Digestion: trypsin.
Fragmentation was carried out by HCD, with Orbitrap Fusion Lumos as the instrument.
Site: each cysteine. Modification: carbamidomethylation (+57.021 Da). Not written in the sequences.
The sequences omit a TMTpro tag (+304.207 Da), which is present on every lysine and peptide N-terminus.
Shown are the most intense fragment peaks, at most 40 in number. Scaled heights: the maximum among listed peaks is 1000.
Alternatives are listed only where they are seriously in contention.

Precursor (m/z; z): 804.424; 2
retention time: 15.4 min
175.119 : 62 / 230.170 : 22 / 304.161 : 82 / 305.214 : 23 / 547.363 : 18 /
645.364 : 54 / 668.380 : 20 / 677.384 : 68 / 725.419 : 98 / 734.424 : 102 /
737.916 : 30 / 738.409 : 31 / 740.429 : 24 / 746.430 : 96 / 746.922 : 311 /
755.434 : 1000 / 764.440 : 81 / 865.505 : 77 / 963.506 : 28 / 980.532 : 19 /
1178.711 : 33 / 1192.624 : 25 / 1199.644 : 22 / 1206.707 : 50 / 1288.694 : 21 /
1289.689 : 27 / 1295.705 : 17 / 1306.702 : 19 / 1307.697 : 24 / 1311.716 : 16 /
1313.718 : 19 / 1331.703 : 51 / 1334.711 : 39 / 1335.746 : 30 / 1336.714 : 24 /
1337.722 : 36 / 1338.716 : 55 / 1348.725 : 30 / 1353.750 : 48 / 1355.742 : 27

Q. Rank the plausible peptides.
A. S(ph)RDKEER, probability 0.99

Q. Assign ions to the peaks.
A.
175.119  y1
304.161  y2
865.505  y4
980.532  y5
963.506  y5-NH3
645.364  b3-H3PO4
1206.707  b5-H3PO4
1335.746  b6-H3PO4
668.380  b6-H3PO4^2
755.434  precursor-H3PO4^2
677.384  int. DKE
305.214  whole tag

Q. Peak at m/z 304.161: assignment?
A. Ion: y2. m/z: 304.161. Corresponds to the last 2 residues (ER), charge 1+.

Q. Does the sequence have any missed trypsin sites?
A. Yes, 2; the enzyme did not cut after R2 and K4.

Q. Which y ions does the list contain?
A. y1, y2, y4 and y5.

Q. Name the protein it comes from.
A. U1 small nuclear ribonucleoprotein 70 kDa (SNRNP70, P08621), residues 268 to 274.